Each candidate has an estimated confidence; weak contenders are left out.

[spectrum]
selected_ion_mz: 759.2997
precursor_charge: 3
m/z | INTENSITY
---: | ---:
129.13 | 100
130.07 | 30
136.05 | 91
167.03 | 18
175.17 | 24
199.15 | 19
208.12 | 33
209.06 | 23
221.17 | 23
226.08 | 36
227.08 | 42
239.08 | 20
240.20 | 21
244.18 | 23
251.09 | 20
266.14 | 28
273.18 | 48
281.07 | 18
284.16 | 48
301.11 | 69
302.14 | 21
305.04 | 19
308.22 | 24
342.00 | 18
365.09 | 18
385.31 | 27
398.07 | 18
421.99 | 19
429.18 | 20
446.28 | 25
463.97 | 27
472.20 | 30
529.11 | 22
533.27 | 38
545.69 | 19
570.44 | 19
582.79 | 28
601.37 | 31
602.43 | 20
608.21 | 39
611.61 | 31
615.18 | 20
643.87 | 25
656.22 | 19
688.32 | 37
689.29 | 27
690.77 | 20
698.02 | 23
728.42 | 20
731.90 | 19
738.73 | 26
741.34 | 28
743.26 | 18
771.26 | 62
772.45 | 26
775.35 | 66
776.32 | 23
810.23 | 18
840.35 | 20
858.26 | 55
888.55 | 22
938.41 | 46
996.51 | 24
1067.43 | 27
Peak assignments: {"129.13": "y1-H2O", "136.05": "immonium Y", "301.11": "b2", "775.35": "y7", "771.26": "b6", "858.26": "b7", "273.18": "a2", "284.16": "y2", "938.41": "y8", "608.21": "b5", "688.32": "y6", "601.37": "y5", "472.20": "y4", "582.79": "y10++", "266.14": "y2-H2O", "385.31": "y3", "1067.43": "y9", "772.45": "b6 isotope", "776.32": "y7 isotope", "840.35": "b7-H2O", "743.26": "a6"}
Interpretation: HYYSGYSSS(ph)PEYSSESTHK (prob. 80%) / HYYSGYSS(ph)SPEYSSESTHK (prob. 15%)
Too few site-determining ions to place the modification firmly.
Taxon: Mus musculus
Measured neutral mass: 2274.877 Da

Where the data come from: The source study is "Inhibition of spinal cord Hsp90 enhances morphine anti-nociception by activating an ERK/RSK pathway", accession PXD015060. Sample source (organism): Mus musculus. Recorded for this sample: material: spinal cord lysate; extract: SDS-PAGE gel slice, in-gel trypsin digest. Run on Orbitrap Fusion Lumos. The fragment scans are low resolution (about ±0.5 m/z).